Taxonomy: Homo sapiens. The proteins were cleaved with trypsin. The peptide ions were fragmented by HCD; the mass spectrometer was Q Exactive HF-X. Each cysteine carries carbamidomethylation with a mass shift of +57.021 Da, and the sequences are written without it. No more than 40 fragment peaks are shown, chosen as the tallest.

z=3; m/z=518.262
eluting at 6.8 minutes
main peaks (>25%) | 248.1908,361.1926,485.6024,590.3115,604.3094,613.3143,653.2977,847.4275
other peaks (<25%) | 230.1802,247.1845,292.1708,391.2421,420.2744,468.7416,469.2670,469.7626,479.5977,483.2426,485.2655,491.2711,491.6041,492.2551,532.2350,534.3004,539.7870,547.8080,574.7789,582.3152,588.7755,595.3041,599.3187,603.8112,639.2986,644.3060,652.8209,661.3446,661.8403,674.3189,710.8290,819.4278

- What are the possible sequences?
  R[+6.0201]ES[+79.9663]PSEER[+6.0201]LEPK[+4.0251] - very high, 99%

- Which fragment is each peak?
  - 604.3094: b10-H3PO4++
- 248.1908: y2+
- 361.1926: b3-H3PO4+
- 653.2977: b10++
- 485.6024: p-H3PO4+++
- 292.1708: b2+
- 547.8080: y9++
- 230.1802: y2-H2O+
- 534.3004: int(EER[+6.0201]L)
- 483.2426: b8-H3PO4++
- 391.2421: y6++
- 532.2350: b8++
- 588.7755: b9++
- 539.7870: b9-H3PO4++
- 674.3189: b6-H3PO4+
- 582.3152: y10-H3PO4++

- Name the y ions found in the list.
  y2, y6 and y9.

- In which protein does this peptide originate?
  Mitotic deacetylase-associated SANT domain protein (MIDEAS, Q6PJG2), residues 921 to 932.

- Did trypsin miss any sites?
  Zero.